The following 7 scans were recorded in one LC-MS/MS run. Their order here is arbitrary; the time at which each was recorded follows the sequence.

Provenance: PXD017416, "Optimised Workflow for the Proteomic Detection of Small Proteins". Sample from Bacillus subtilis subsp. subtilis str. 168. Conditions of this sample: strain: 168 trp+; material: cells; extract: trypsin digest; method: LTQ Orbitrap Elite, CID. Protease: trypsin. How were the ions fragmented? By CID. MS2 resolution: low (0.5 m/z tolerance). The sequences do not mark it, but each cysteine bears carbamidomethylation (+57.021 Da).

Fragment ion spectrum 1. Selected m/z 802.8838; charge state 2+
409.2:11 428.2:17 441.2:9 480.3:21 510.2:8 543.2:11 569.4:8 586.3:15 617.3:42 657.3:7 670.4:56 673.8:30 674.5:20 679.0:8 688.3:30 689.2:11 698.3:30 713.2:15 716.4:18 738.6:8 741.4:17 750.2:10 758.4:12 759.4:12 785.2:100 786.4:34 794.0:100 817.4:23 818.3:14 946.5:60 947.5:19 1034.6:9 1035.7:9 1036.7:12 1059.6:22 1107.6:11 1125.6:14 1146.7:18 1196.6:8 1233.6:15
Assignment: EELSSIEEAHAYAR (prob. 99%)
Fragment annotation: 409.2: y3; 441.2: b4-H2O; 480.3: y4; 617.3: y5; 670.4: y6-H2O; 673.8: y12++; 688.3: y6; 689.2: y6 iso1; 738.6: y13++; 794.0: prec-H2O++; 817.4: y7; 818.3: y7 iso1; 946.5: y8; 947.5: y8 iso1; 1059.6: y9; 1107.6: b10-H2O; 1125.6: b10; 1146.7: y10; 1196.6: b11; 1233.6: y11
RT: 56.4 min

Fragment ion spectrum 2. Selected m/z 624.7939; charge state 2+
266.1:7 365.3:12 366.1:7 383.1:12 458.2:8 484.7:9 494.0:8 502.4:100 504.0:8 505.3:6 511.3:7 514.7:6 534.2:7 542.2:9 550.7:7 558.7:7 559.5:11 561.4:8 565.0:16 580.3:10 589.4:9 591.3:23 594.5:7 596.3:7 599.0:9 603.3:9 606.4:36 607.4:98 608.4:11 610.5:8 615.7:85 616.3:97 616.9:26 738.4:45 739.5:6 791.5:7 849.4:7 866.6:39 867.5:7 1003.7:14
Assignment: MNHQFSSLER (prob. 99%)
Fragment annotation: 365.3: b3-H2O; 383.1: b3; 502.4: y8++; 511.3: b4; 559.5: y9++; 591.3: y5; 615.7: prec-H2O++; 738.4: y6; 739.5: y6 iso1; 849.4: y7-NH3; 866.6: y7; 867.5: y7 iso1; 1003.7: y8
RT: 27.6 min

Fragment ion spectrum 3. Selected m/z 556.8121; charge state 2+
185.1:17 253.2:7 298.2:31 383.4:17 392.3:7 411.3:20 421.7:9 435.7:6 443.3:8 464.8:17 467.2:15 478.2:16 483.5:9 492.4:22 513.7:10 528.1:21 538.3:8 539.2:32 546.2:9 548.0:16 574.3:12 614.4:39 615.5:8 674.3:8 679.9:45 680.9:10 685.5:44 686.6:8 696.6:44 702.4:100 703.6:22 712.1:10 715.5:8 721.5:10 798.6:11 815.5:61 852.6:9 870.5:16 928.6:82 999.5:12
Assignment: IALIYFMNK (prob. 99%)
Fragment annotation: 185.1: b2; 298.2: b3; 392.3: y3; 411.3: b4; 464.8: y7++; 539.2: y4; 548.0: prec-H2O++; 574.3: b5; 702.4: y5; 703.6: y5 iso1; 721.5: b6; 815.5: y6; 928.6: y7; 999.5: y8
RT: 106.2 min

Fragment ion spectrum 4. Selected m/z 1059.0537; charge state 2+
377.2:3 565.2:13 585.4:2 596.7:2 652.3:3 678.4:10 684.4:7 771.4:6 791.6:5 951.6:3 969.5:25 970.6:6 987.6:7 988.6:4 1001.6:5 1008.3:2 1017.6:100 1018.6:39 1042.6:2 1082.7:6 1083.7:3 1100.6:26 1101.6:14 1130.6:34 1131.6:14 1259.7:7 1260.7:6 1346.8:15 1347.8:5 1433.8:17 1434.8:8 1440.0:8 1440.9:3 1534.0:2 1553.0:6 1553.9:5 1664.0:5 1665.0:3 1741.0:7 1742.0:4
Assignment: GVAIIMVSSELPEILGMSDR (prob. 99%)
Fragment annotation: 377.2: y3; 565.2: y5; 585.4: b6; 678.4: y6; 684.4: b7; 771.4: b8; 791.6: y7; 969.5: b10-H2O; 970.6: b10-H2O iso1; 987.6: b10; 988.6: b10 iso1; 1017.6: y9; 1018.6: y9 iso1; 1082.7: b11-H2O; 1083.7: b11-H2O iso1; 1100.6: b11; 1101.6: b11 iso1; 1130.6: y10; 1131.6: y10 iso1; 1259.7: y11; 1260.7: y11 iso1; 1346.8: y12; 1347.8: y12 iso1; 1433.8: y13; 1434.8: y13 iso1; 1440.0: b14; 1440.9: b14 iso1; 1553.0: b15; 1553.9: b15 iso1; 1664.0: y15; 1665.0: y15 iso1; 1741.0: b17; 1742.0: b17 iso1
RT: 149.4 min

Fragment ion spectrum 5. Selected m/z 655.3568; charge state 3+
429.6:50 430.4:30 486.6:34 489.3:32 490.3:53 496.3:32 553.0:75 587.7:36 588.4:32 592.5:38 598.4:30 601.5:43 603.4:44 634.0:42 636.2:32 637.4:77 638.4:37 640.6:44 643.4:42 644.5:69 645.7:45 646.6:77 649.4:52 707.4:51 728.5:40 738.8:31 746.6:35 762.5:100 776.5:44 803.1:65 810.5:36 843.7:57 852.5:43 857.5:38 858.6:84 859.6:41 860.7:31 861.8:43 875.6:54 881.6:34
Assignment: YPVLNGDKDSIIGFINAK (prob. 99%)
Fragment annotation: 592.5: y5; 603.4: y11++; 644.5: b6; 649.4: y6; 746.6: y14++; 762.5: y7; 803.1: y15++; 852.5: y16++; 875.6: y8
RT: 110.9 min

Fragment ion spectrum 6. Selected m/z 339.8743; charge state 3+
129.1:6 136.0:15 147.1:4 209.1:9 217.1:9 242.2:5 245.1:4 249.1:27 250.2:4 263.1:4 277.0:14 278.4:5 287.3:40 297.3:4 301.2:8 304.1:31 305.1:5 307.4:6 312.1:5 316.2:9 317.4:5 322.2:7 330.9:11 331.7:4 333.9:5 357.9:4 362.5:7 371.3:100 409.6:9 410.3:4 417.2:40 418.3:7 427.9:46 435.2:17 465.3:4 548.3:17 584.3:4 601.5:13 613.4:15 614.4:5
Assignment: YLKPVIER (prob. 99%)
Fragment annotation: 136.0: imm(Y); 209.1: y3++; 249.1: a2; 277.0: b2; 301.2: b5++; 304.1: y2; 357.9: b6++; 371.3: y6++; 417.2: y3; 418.3: y3 iso1; 427.9: y7++; 584.3: b5-NH3; 601.5: b5; 613.4: y5; 614.4: y5 iso1
RT: 33.3 min

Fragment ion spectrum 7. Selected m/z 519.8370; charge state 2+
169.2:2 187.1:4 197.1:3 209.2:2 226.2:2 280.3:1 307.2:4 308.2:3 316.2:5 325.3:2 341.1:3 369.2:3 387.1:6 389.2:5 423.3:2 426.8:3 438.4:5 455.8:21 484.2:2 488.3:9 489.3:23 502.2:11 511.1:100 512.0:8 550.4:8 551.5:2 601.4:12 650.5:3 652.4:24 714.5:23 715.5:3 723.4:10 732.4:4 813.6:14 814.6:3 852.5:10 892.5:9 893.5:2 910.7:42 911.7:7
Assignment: KPVILVGGGAK (prob. 99%)
Fragment annotation: 209.2: b2-NH3; 226.2: b2; 307.2: b3-H2O; 325.3: b3; 389.2: y5; 438.4: b4; 455.8: y10++; 488.3: y6; 511.1: prec-H2O++; 551.5: b5; 601.4: y7; 650.5: b6; 714.5: y8; 715.5: y8 iso1; 813.6: y9; 814.6: y9 iso1; 892.5: b10; 910.7: y10; 911.7: y10 iso1
RT: 26.1 min